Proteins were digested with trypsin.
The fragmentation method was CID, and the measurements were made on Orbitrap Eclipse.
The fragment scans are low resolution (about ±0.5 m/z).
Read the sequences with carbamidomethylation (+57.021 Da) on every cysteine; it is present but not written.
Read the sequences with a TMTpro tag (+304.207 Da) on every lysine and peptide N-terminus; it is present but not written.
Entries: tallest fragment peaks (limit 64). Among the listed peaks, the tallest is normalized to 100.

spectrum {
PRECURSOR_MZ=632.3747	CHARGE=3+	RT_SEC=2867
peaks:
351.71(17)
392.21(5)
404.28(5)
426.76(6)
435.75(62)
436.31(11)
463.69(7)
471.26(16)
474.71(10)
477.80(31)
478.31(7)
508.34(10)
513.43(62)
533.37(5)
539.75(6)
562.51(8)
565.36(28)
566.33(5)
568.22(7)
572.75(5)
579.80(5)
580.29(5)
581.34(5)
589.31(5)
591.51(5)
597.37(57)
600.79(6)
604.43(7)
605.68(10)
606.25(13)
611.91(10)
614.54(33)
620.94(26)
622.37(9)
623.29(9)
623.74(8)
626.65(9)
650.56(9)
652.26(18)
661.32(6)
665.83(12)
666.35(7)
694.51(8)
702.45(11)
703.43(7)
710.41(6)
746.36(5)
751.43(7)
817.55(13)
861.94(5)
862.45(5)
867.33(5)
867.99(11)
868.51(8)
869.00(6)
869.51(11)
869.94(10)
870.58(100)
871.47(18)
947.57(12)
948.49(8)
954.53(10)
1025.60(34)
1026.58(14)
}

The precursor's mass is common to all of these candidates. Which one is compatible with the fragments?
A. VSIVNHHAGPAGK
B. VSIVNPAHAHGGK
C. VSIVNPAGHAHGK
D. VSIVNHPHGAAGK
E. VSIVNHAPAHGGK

Option E, VSIVNHAPAHGGK. Matched ions (b and y): 14 for A, 13 for B, 10 for C, 15 for D and 20 for E.

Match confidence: 0.99
Fragment matches: y2 508.34, y3 565.36, y4 702.45, y4++ 351.71, y6 870.58, y6++ 435.75, y7++ 471.26, y8++ 539.75, y12++ 746.36, b1 404.28, b3 604.43, b5 817.55, b6 954.53, b6++ 477.80, b7 1025.60, b7++ 513.43, b10++ 665.83, precursor-H2O+++ 626.65, y3 isotope 566.33, y6 isotope 871.47, b7 isotope 1026.58